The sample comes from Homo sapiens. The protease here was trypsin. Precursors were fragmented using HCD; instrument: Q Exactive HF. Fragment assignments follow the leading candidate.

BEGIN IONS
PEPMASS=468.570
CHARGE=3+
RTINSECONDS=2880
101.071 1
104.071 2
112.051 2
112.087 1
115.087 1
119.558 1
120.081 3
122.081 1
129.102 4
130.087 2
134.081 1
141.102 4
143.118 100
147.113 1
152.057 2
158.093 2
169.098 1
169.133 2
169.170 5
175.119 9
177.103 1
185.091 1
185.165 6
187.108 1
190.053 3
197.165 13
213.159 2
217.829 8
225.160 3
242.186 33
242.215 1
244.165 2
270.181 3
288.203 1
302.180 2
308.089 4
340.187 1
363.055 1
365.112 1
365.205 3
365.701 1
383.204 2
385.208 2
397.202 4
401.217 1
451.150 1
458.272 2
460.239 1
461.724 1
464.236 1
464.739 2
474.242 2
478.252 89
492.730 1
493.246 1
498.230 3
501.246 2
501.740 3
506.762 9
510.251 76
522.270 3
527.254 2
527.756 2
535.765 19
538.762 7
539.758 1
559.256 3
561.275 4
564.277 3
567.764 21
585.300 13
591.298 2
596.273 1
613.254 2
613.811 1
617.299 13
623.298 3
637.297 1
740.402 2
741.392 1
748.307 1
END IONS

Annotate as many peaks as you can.
- 175.12: y1
- 288.20: y2
- 522.27: y4
- 637.30: y5
- 397.20: y6^2
- 461.72: y7^2
- 510.25: y8^2
- 567.76: y9^2
- 617.30: y10^2
- 270.18: b2
- 385.21: b3
- 158.09: y1-NH3
- 458.27: y4-CH4SO
- 365.21: y6-CH4SO^2
- 478.25: y8-CH4SO^2
- 501.25: y8-H2O^2
- 501.74: y8-NH3^2
- 535.77: y9-CH4SO^2
- 559.26: y9-NH3^2
- 585.30: y10-CH4SO^2
- 143.12: a1
- 242.19: a2
- 383.20: PER internal
- 498.23: DPER internal
- 112.09: R-NH3 immonium

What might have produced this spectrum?
(+57.02)-LVDPERDM(+15.99)SLR (90%)